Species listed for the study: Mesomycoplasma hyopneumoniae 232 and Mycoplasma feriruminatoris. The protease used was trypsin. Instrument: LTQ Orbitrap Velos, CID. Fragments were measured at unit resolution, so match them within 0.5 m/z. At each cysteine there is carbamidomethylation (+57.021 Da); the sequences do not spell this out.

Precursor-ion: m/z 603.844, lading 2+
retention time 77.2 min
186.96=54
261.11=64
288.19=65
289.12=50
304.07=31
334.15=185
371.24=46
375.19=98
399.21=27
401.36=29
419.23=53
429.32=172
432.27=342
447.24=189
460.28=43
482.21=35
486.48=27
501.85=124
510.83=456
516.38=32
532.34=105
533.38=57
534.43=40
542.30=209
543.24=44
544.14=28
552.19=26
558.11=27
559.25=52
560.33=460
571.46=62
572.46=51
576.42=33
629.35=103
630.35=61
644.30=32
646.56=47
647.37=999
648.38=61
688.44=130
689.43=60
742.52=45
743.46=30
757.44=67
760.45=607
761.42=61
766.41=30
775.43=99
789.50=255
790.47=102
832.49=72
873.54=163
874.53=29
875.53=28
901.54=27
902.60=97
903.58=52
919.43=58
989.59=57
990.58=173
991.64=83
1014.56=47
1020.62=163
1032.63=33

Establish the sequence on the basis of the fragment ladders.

Taking the precursor at m/z 603.844 with its charge of 2+, we get a neutral mass of 1205.673 Da.

y series, read from the C-terminus, beginning at water plus a proton (19.018):
y2 288.19: +269.17 = tentatively L/I + R, order unknown
y3 375.19: +87.00 = S
y4 432.27: +57.08 = G
y5 560.33: +128.06 = K/Q
y6 647.37: +87.04 = S
y7 760.45: +113.08 = L/I
y8 873.54: +113.09 = L/I
y9 1020.62: +147.08 = F
The last y ion falls 186.06 short of MH+, which corresponds to tentatively W, or A + D, or E + G, or S + V, order unknown

b ladder, read from the N-terminal end, beginning with a proton (1.007):
b ion 334.15: +333.14 = tentatively F + W, or M(+15.99) + W, order unknown
b ion 447.24: +113.09 = L/I
b ion 775.43: +328.19 = unidentified residues
b ion 832.49: +57.06 = G
b ion 919.43: +86.94 = S
b ion 1032.63: +113.20 = L/I
MH+ less water exceeds the last b ion by 156.04, corresponding to R

Putting the steps together: [gap 186.06]FLLS(K/Q)GSLR. This is not a full sequence. I and L are not distinguished.

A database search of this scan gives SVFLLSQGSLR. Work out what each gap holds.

SV accounts for the 186.06 gap (calc. 186.100).
Calculated mass 1205.677 Da; observed 1205.673 Da.

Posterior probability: 99%
Identified fragments: 288.19 (y2); 334.15 (b3); 375.19 (y3); 419.23 (a4); 429.32 (b4-H2O); 432.27 (y4); 447.24 (b4); 501.85 (y9-H2O(2+)); 510.83 (y9(2+)); 532.34 (a5); 542.30 (b5-H2O or y5-H2O); 560.33 (y5); 629.35 (b6-H2O or y6-H2O); 647.37 (y6); 648.38 (y6+i); 742.52 (y7-H2O); 757.44 (b7-H2O); 760.45 (y7); 761.42 (y7+i); 775.43 (b7); 832.49 (b8); 873.54 (y8); 874.53 (y8+i); 901.54 (b9-H2O); 919.43 (b9); 1014.56 (b10-H2O); 1020.62 (y9); 1032.63 (b10)